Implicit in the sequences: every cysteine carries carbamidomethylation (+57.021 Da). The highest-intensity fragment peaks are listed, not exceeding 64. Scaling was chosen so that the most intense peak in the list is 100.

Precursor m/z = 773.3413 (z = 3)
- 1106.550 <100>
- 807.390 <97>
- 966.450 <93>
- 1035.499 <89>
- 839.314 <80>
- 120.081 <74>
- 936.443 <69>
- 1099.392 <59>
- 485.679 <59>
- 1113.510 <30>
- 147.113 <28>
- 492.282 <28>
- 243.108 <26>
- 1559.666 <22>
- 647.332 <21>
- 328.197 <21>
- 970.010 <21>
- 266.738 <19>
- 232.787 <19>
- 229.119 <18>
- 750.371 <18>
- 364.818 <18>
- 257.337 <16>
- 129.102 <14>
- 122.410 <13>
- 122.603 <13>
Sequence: M[Oxidation]MSMSSPAMEIAVEGEEMTIK (confidence 35%) or MMSM[Oxidation]SSPAMEIAVEGEEMTIK (confidence 25%) or MM[Oxidation]SMSSPAMEIAVEGEEMTIK (confidence 20%)
From protein: Fatty acid-binding protein-like (LOC113491740, A0A7E5V8S4) | Observed mass: 2317.002 Da
Assigned peaks (first sequence): 129.102: y(1)-H2O; 147.113: y(1); 229.119: VE internal; 492.282: y(4); 750.371: y(6); 807.390: y(7); 839.314: b(8); 936.443: y(8); 1035.499: y(9); 1099.392: b(10); 1106.550: y(10)

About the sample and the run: The study's record names Spodoptera frugiperda and Trichoplusia ni. Conditions of this sample: strain: High Five; material: cells; extract: tryptic peptides, high pH reversed-phase prefractionated; method: MaxQuant Andromeda peak list, HCD FTMS. Cleaved with trypsin. Charge deconvolution was applied to those fragments whose charge was readable.